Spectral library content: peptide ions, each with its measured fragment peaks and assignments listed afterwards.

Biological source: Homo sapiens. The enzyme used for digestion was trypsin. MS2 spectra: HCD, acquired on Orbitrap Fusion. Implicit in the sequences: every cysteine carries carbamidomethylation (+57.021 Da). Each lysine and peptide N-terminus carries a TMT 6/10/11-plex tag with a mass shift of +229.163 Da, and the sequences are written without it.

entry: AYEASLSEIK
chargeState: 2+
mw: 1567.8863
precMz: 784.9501
m_z: [120.080, 136.075, 173.150, 175.119, 175.156, 186.153, 188.158, 226.276, 229.167, 230.169, 247.199, 248.180, 273.212, 324.687, 343.253, 344.197, 345.196, 359.212, 376.275, 402.219, 433.293, 438.743, 471.273, 489.358, 508.259, 537.285, 548.292, 565.280, 587.431, 618.404, 627.335, 630.360, 636.361, 655.323, 664.345, 665.358, 705.434, 706.446, 721.376, 747.387, 748.408, 756.421, 756.459, 765.392, 775.943, 804.502, 846.459, 864.466, 905.553, 951.495, 1004.613, 1052.546, 1062.546, 1080.536, 1193.614, 1206.669, 1224.699, 1339.713, 1393.743, 1395.719, 1410.762, 1411.759, 1414.743, 1415.773]
relInt: [13, 16, 5, 11, 7, 6, 10, 16, 4, 100, 4, 72, 21, 3, 3, 3, 97, 6, 39, 5, 3, 5, 3, 19, 12, 10, 4, 11, 3, 5, 5, 7, 8, 10, 12, 4, 22, 3, 3, 10, 5, 3, 3, 13, 4, 6, 5, 10, 17, 6, 5, 5, 5, 13, 4, 3, 35, 9, 3, 3, 11, 24, 10, 3]
assignment: [null, "imm. Y", null, null, null, null, null, null, null, "intact tag", null, null, "a1", null, null, null, null, null, "y1", null, null, null, null, "y2", null, null, null, null, null, "y3", null, null, null, null, "b4", null, "y4", null, null, null, null, null, null, null, "p-H2O^2", null, "b6-H2O", "b6", "y6", "b7", null, "a8", null, "b8", "b9", null, null, null, null, null, null, null, null, null]
Estimated probability: 95%

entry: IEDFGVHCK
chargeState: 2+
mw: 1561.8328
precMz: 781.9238
m_z: [120.080, 136.075, 156.122, 157.132, 158.133, 173.148, 175.119, 175.156, 186.152, 188.159, 226.264, 229.166, 230.170, 248.180, 293.087, 298.096, 315.259, 343.253, 359.211, 376.275, 441.223, 444.300, 472.295, 478.169, 490.308, 515.338, 516.238, 519.267, 536.304, 545.310, 586.325, 587.322, 673.363, 703.862, 706.393, 734.392, 749.951, 753.394, 772.434, 772.912, 773.417, 776.431, 791.413, 819.399, 829.453, 862.488, 890.481, 976.522, 999.548, 1027.548, 1028.532, 1091.549, 1159.564, 1187.578, 1202.570, 1205.574, 1220.590, 1221.576, 1333.676, 1387.695, 1388.678, 1390.698, 1404.717, 1405.710]
relInt: [3, 4, 3, 3, 3, 7, 7, 6, 4, 8, 5, 4, 100, 5, 7, 4, 16, 16, 5, 21, 3, 3, 10, 3, 3, 3, 4, 3, 31, 3, 3, 39, 32, 2, 3, 9, 6, 4, 6, 4, 5, 3, 27, 3, 10, 14, 25, 19, 5, 12, 5, 7, 3, 3, 3, 6, 10, 6, 7, 6, 8, 5, 12, 31]
assignment: ["imm. F", null, null, null, null, null, null, null, null, null, null, null, "intact tag", null, null, "int. HC", "a1", "b1", null, "y1", "int. FGVH", "a2", "b2", null, null, null, null, null, "y2", null, null, "b3", "y3", null, "a4", "b4", null, null, "y4", "p-H2O^2", "p-H2O^2 iso1", null, "b5", null, "y5", "a6", "b6", "y6", "a7", "b7", null, "y7", null, "b8", "y8-H2O", null, "y8", null, null, null, null, null, null, null]
Estimated probability: 99%

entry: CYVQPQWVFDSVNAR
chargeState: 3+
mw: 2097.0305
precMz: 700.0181
m_z: [120.080, 132.080, 136.075, 158.092, 159.091, 165.102, 175.118, 181.096, 186.087, 198.122, 209.092, 213.069, 226.118, 226.251, 226.283, 230.170, 235.108, 241.063, 241.133, 246.155, 248.180, 258.159, 263.102, 263.138, 286.156, 312.673, 326.145, 326.668, 332.120, 343.172, 350.135, 360.196, 362.209, 370.105, 376.274, 382.186, 390.200, 412.197, 431.189, 441.142, 459.266, 525.269, 546.298, 552.265, 553.262, 596.297, 624.336, 651.340, 652.330, 654.328, 661.325, 669.358, 752.398, 780.389, 808.393, 907.460, 977.503, 988.466, 1005.499, 1093.537, 1204.566, 1221.590, 1318.657, 1319.644]
relInt: [40, 8, 17, 6, 79, 4, 22, 4, 5, 11, 8, 5, 59, 5, 9, 24, 3, 7, 4, 7, 29, 11, 5, 12, 4, 11, 4, 7, 4, 13, 7, 5, 7, 9, 4, 4, 39, 10, 4, 4, 5, 18, 57, 4, 67, 9, 14, 5, 73, 8, 22, 13, 16, 100, 62, 38, 6, 4, 21, 34, 8, 4, 6, 6]
assignment: ["imm. F", null, "imm. Y", "y1-NH3", "imm. W", null, "y1", null, "int. NA", "int. QP-CO", null, null, "int. QP", null, null, "intact tag", "int. FD-CO", null, null, "y2", null, "int. WV-CO", "int. FD", "int. YV", "int. WV", null, null, null, "int. FDS-H2O", "y3-NH3", "int. FDS", "y3", null, null, null, null, "b1", "int. PQW", null, null, "y4", "a2", "y5", null, "b2", null, "a3", null, "b3", null, "y6", null, "a4", "b4", "y7", "y8", "a6", "b6-NH3", "b6", "y9", "y10-NH3", "y10", "y11", null]
Estimated probability: 99%

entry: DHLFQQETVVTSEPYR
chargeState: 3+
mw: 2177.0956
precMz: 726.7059
m_z: [120.081, 136.076, 175.119, 201.123, 207.113, 226.270, 230.170, 240.097, 248.180, 298.174, 320.687, 329.201, 345.197, 361.212, 371.708, 372.281, 376.275, 386.277, 393.722, 407.720, 407.799, 418.208, 421.798, 435.236, 454.262, 457.333, 465.234, 471.330, 482.248, 482.318, 489.269, 499.766, 521.854, 546.841, 567.346, 582.355, 585.356, 587.256, 595.340, 604.360, 605.808, 644.781, 651.313, 663.887, 684.423, 699.405, 715.941, 719.386, 742.409, 752.358, 771.552, 787.443, 814.428, 842.606, 851.427, 870.467, 929.464, 950.489, 1051.540, 1135.553, 1169.648, 1180.577, 1236.608, 1288.553]
relInt: [25, 32, 15, 7, 11, 8, 85, 7, 11, 13, 9, 100, 11, 13, 7, 8, 23, 26, 44, 22, 8, 14, 32, 16, 7, 7, 27, 17, 35, 8, 16, 7, 9, 10, 7, 21, 12, 8, 33, 14, 7, 30, 7, 28, 9, 25, 12, 14, 21, 20, 7, 7, 7, 7, 19, 13, 7, 10, 16, 8, 7, 8, 8, 14]
assignment: ["imm. F", "imm. Y", "y1", null, null, null, "intact tag", null, null, "b3^2", null, null, "b1", null, "b4^2", null, null, null, null, null, null, "y3-NH3", null, "y3", "a2", null, null, null, null, null, null, "b6^2", null, null, "a3", null, null, null, "b3", null, "b8-H2O^2", null, "y5", null, null, null, null, null, "b4", "y6", null, null, null, null, "y7", "b5", null, "y8", "y9", null, null, "y10", null, null]
Estimated probability: 99%

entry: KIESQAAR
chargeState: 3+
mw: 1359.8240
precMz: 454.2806
m_z: [143.147, 158.092, 173.149, 175.118, 176.159, 188.160, 203.183, 226.255, 226.286, 230.169, 247.197, 248.179, 275.192, 280.221, 294.218, 303.222, 317.196, 331.219, 350.760, 363.225, 376.275, 388.241, 400.287, 401.283, 415.282, 416.260, 420.775, 421.286, 433.302, 444.796, 448.278, 458.301, 458.797, 467.310, 467.818, 484.798, 485.297, 508.823, 522.326, 522.824, 532.281, 535.831, 544.346, 549.821, 550.330, 558.340, 558.852, 566.336, 566.842, 593.347, 593.858, 594.850, 601.853, 602.355, 661.331, 750.465, 774.410, 1044.595, 1045.615, 1046.555, 1047.592, 1049.580, 1050.596, 1052.597]
relInt: [10, 24, 10, 95, 6, 11, 6, 18, 22, 100, 17, 8, 14, 28, 11, 15, 9, 20, 8, 11, 10, 8, 6, 9, 20, 9, 8, 6, 7, 10, 7, 10, 17, 20, 7, 6, 10, 33, 7, 72, 25, 13, 17, 13, 8, 30, 15, 10, 20, 8, 15, 12, 34, 97, 15, 6, 14, 10, 6, 26, 21, 9, 16, 15]
assignment: [null, "y1-NH3", null, "y1", null, null, null, null, null, "intact tag", null, null, null, null, "b1^2", null, "y3", null, "b2^2", null, null, null, null, null, "b3^2", null, null, null, null, null, "p-H2O^3", null, "b4^2", null, null, null, null, null, null, "b5^2", "y5", null, null, "b6-NH3^2", null, "b6^2", null, null, null, null, "b7^2", null, null, null, "y6", null, "y7", null, null, null, null, null, null, null]
Estimated probability: 99%

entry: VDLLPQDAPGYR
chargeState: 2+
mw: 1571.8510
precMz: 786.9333
m_z: [136.075, 155.081, 173.149, 175.118, 188.158, 226.117, 226.256, 226.289, 230.170, 231.170, 255.145, 272.169, 287.189, 301.242, 329.237, 335.170, 341.141, 358.265, 361.188, 368.224, 376.276, 386.258, 387.256, 402.156, 412.178, 443.259, 444.265, 475.230, 476.220, 492.257, 499.339, 515.242, 529.350, 545.275, 546.263, 557.350, 558.346, 563.292, 564.286, 630.386, 631.378, 642.430, 670.432, 688.408, 729.447, 730.450, 742.375, 842.484, 843.482, 858.472, 886.389, 903.429, 942.555, 1010.578, 1011.555, 1016.501, 1081.593, 1129.593, 1227.590, 1244.602, 1343.698, 1414.736, 1415.739, 1417.721]
relInt: [9, 12, 5, 29, 8, 6, 18, 9, 80, 4, 26, 11, 8, 15, 16, 6, 14, 6, 5, 4, 8, 16, 5, 14, 8, 5, 88, 22, 5, 18, 13, 7, 11, 7, 14, 47, 13, 100, 13, 20, 14, 12, 59, 9, 5, 9, 9, 14, 15, 4, 5, 37, 4, 19, 8, 10, 5, 23, 6, 11, 5, 15, 30, 14]
assignment: ["imm. Y", "int. PG", null, "y1", null, "int. PQ", null, null, "intact tag", "intact tag iso1", null, null, null, "a1", "b1", null, null, null, null, null, null, null, null, null, null, null, "b2", "y4-NH3", null, "y4", null, null, "a3", null, "y5-NH3", "b3", null, "y5", null, null, null, null, "b4", null, null, null, null, null, null, null, "y8-NH3", "y8", null, "b7", null, "y9", "b8", "y10", "y11-NH3", null, null, null, null, null]
Estimated probability: 99%